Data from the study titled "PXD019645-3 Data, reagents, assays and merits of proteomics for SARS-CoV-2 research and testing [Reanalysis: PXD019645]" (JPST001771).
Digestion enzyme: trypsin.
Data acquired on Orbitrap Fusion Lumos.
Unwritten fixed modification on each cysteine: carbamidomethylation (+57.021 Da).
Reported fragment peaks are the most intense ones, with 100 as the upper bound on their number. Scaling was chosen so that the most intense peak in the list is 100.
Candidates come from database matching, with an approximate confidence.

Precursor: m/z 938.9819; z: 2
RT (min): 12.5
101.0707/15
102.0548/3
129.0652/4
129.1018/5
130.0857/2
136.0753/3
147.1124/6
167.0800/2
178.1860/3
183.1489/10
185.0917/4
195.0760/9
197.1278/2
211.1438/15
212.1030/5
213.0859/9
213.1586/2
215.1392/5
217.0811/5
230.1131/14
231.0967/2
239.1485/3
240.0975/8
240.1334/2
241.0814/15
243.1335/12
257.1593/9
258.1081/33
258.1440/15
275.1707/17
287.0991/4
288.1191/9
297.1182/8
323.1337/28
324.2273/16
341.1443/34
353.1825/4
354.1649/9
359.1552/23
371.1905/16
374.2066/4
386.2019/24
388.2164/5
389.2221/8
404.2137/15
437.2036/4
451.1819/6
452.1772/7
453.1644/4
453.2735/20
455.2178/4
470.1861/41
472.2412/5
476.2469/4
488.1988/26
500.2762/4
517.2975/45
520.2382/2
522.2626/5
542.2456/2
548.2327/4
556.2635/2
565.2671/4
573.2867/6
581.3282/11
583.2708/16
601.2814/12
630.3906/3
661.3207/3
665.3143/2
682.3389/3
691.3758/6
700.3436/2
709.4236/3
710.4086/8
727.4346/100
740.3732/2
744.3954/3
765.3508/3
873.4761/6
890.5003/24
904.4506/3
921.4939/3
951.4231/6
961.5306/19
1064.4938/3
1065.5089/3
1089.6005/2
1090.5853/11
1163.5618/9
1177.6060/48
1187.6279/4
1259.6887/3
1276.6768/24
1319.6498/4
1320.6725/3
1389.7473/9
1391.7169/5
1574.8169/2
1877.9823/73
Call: ETQELVSEAYPILEQK - confident, 99%
Modifications: none; Formula: C83H133N19O30; Precursor mass error: +1.4 ppm; Intensity explained: 71%; Observed mass: 1875.949 Da; Stretches of unproven order: E1-T2, P11-I12
Peak labels: 101.07 imm Q, 102.05 a_1, 129.10 y_1-H2O, 130.09 y_1-NH3, 136.08 imm Y, 147.11 y_1, 183.15 int. PI-CO, 211.14 int. PI, 212.10 int. TQ-H2O, 213.09 b_2-H2O, 213.16 int. LV, 215.14 int. EL-CO, 217.08 int. SE, 230.11 int. TQ, 231.10 b_2, 240.10 int. QE-H2O, 243.13 int. EL, 257.16 y_2-H2O, 258.11 int. QE, 258.14 y_2-NH3, 275.17 y_2, 288.12 int. SEA, 324.23 int. PIL, 341.14 b_3-H2O, 353.18 int. QEL-H2O, 359.16 b_3, 371.19 int. QEL, 374.21 int. YPI, 386.20 y_3-H2O, 404.21 y_3, 451.18 int. SEAY, 470.19 b_4-H2O, 472.24 int. TQEL, 488.20 b_4, 500.28 y_4-NH3, 517.30 y_4, 573.29 a_5, 581.33 int. PILEQ, 583.27 b_5-H2O, 601.28 b_5, 682.34 b_6-H2O, 700.34 b_6, 709.42 y_6-H2O, 710.41 y_6-NH3, 727.43 y_6, 873.48 y_7-NH3, 890.50 y_7, 961.53 y_8, 1090.59 y_9, 1177.61 y_10, 1276.68 y_11, 1389.75 y_12